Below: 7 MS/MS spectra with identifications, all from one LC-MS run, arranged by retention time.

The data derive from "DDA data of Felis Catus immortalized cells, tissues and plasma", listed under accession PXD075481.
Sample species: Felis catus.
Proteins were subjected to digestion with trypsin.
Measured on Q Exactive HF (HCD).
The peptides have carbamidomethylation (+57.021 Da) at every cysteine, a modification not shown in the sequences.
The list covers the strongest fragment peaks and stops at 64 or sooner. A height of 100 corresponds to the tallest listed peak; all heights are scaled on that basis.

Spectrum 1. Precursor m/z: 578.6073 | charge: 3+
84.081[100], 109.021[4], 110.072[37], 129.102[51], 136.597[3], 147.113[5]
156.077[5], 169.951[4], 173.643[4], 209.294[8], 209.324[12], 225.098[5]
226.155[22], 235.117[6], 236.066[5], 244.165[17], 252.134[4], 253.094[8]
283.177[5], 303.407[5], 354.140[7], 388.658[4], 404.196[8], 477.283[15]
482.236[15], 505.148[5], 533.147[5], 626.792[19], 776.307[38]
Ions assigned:
- imm K-NH3, 84.081
- imm H, 110.072
- y1-H2O, 129.102
- y1, 147.113
- y2-H2O, 226.155
- y2, 244.165
- int. PPG, 252.134
- int. GPK, 283.177
- int. TDH, 354.140
- y6 2+, 388.658
- y3, 404.196
- int. PPGPK, 477.283
- b4, 482.236
- int. PCDC, 533.147
- y11 2+, 626.792
- y6, 776.307
Possible peptides:
* KTDHPPGPKPCDCPK	90%
PTMs: only the fixed ones; Monoisotopic mass: 1732.8025 Da; Measured neutral mass: 1732.800 Da

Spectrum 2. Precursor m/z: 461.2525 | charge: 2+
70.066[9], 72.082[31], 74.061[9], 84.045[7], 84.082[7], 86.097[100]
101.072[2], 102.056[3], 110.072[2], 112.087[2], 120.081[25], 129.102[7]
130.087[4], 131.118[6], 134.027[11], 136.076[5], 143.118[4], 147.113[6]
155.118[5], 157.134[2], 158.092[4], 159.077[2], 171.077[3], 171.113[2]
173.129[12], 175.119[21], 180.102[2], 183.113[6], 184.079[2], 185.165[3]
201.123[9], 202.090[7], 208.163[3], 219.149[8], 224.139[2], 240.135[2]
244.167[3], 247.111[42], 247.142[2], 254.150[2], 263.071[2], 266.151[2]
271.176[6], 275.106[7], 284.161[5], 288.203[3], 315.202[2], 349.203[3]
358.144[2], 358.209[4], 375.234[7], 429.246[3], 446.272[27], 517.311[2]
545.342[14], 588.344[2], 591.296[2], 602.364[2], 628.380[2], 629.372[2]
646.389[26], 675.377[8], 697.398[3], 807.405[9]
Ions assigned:
- imm V, 72.082
- imm L/I, 86.097
- imm R-NH3, 112.087
- imm F, 120.081
- y1-NH3, 158.092
- int. SA, 159.077
- int. SL-CO, 173.129
- y1, 175.119
- int. SL-H2O, 183.113
- int. SL, 201.123
- a2, 219.149
- b2, 247.142
- y2-NH3, 271.176
- y2, 288.203
- y3-NH3, 358.209
- y3, 375.234
- y4-NH3, 429.246
- y4, 446.272
- y5, 517.311
- y6, 588.344
- y7, 675.377
Possible peptides:
* VFSAAASLR	90%
PTMs: none; Monoisotopic mass: 920.5080 Da; Measured neutral mass: 920.490 Da

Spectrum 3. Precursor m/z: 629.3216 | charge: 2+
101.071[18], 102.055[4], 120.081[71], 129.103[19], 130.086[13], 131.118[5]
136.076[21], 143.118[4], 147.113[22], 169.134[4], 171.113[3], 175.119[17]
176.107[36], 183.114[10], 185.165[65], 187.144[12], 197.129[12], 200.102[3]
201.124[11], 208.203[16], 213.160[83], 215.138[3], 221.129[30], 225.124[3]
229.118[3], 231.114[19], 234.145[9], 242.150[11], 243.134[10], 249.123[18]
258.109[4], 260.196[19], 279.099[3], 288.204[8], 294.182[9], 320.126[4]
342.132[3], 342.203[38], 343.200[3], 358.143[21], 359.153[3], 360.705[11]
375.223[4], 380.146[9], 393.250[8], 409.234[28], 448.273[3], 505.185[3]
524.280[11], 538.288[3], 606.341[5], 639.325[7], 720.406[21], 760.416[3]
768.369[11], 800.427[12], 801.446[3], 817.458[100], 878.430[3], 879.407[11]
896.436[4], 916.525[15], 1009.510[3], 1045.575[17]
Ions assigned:
- imm Q, 101.071
- imm E, 102.055
- imm F, 120.081
- y1-H2O, 129.103
- y1-NH3, 130.086
- imm Y, 136.076
- y1, 147.113
- a2, 221.129
- b2-H2O, 231.114
- b2, 249.123
- y2, 260.196
- int. TLQ, 343.200
- int. QET, 359.153
- y3, 375.223
- int. TYD, 380.146
- y4, 538.288
- y5, 639.325
- y6, 768.369
- y7-H2O, 878.430
- y7-NH3, 879.407
- y7, 896.436
- y8, 1009.510
Possible peptides:
* FTLQETYDLK	99%
PTMs: none; Monoisotopic mass: 1256.6289 Da; Measured neutral mass: 1256.629 Da

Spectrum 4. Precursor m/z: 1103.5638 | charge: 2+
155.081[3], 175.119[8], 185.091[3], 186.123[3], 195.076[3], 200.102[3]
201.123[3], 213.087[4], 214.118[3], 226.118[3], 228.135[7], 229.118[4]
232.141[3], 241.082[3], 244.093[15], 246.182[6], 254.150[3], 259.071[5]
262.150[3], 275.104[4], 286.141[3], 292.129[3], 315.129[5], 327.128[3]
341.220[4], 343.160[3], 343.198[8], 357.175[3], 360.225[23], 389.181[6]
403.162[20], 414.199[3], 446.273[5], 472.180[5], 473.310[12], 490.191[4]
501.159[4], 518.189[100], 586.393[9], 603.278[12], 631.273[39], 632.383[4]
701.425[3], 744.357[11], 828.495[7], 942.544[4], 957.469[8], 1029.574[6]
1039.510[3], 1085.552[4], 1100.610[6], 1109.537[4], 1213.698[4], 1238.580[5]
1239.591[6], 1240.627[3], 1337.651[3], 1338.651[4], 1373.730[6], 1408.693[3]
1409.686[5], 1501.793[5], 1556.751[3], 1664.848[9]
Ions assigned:
- y1, 175.119
- b2, 200.102
- y2, 262.150
- b3, 315.129
- y6, 632.383
- y8, 828.495
- y9, 942.544
- y10, 1029.574
- y11, 1100.610
- y12, 1213.698
- y13, 1373.730
- y14, 1501.793
- y15, 1664.848
Possible peptides:
* AQDAGVYQCLASNPVGTIVSR	90%
PTMs: only the fixed ones; Monoisotopic mass: 2205.0848 Da; Measured neutral mass: 2205.113 Da

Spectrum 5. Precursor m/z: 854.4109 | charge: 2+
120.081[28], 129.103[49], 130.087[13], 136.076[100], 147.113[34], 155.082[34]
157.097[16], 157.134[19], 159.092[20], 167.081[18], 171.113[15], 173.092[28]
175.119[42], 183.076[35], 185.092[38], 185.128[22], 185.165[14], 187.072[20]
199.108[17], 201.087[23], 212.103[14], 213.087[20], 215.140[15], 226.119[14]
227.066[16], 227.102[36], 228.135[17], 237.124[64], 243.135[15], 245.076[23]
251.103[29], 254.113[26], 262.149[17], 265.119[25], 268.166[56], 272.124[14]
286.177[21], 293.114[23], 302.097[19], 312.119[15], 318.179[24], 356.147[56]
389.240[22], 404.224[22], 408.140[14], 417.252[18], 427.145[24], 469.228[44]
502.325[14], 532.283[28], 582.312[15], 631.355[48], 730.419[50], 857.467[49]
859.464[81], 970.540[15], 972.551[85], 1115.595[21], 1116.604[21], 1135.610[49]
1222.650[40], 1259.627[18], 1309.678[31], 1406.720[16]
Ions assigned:
- imm Y, 136.076
- y1, 175.119
- b2, 187.072
- int. PSS-H2O, 254.113
- y2, 262.149
- int. PSS, 272.124
- b3, 302.097
- y4, 404.224
- y5, 532.283
- y6, 631.355
- y7, 730.419
- y8, 859.464
- y9, 972.551
- y10, 1135.610
- y11, 1222.650
- y12, 1309.678
- y13, 1406.720
Possible peptides:
* ADDPSSYLEVVQAASR	99%
PTMs: none; Monoisotopic mass: 1706.8111 Da; Measured neutral mass: 1706.807 Da

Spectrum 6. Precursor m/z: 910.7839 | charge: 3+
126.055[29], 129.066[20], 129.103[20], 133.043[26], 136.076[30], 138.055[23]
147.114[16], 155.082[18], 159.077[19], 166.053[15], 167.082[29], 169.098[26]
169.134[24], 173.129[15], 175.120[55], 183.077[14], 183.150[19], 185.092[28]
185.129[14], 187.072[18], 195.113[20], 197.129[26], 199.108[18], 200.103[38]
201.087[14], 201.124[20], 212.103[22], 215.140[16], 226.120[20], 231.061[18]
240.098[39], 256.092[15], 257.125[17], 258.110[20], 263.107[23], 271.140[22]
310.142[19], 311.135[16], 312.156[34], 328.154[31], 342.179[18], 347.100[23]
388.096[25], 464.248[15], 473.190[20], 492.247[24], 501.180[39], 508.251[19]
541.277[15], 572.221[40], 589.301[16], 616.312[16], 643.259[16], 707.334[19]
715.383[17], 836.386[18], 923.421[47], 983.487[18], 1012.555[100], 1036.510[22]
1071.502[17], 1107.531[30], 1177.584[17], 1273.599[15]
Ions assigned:
- y1, 175.120
- b2-NH3, 183.077
- b2, 200.103
- y3 2+, 226.120
- int. AEG-H2O, 240.098
- int. AEG, 258.110
- b3, 271.140
- y5-H2O 2+, 310.142
- b4, 342.179
- y4, 508.251
- b6, 541.277
- y7, 836.386
- y8, 923.421
- y9, 1036.510
- y10, 1107.531
Possible peptides:
* AQAAQAQQLAEGAEQQALSAQEGFER	90%
PTMs: none; Monoisotopic mass: 2729.3005 Da; Measured neutral mass: 2729.330 Da

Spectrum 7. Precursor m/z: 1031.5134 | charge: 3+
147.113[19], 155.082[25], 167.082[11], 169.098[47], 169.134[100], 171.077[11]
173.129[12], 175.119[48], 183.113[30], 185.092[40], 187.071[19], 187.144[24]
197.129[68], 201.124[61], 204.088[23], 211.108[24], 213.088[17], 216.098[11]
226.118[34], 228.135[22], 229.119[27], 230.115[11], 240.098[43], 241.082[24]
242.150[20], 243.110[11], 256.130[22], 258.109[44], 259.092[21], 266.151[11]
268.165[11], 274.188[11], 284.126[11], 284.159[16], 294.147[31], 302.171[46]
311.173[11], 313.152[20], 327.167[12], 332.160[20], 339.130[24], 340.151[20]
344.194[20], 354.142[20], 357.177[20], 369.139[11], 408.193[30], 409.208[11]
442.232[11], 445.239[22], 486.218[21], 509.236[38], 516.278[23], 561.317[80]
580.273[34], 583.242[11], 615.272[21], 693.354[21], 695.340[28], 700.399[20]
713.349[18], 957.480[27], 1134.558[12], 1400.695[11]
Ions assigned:
- y1, 147.113
- a2, 201.124
- b2-H2O, 211.108
- b2, 229.119
- int. TSL-H2O, 284.159
- y2, 294.147
- int. TSL, 302.171
- b3-H2O, 340.151
- y3-CH4SO, 344.194
- int. VEQ, 357.177
- y3, 408.193
- int. IQEA, 442.232
- y4-CH4SO, 445.239
- b4, 486.218
- y4, 509.236
- y5-CH4SO, 516.278
- y5, 580.273
- b5-NH3, 583.242
- y6, 693.354
- b6-H2O, 695.340
- y7-CH4SO, 700.399
- b6, 713.349
Possible peptides:
* EVEQNLEEEQVTSLSSGVIQEALATNM[Oxidation]K	90%
PTMs: oxidation on M27; Monoisotopic mass: 3091.4867 Da; Measured neutral mass: 3091.518 Da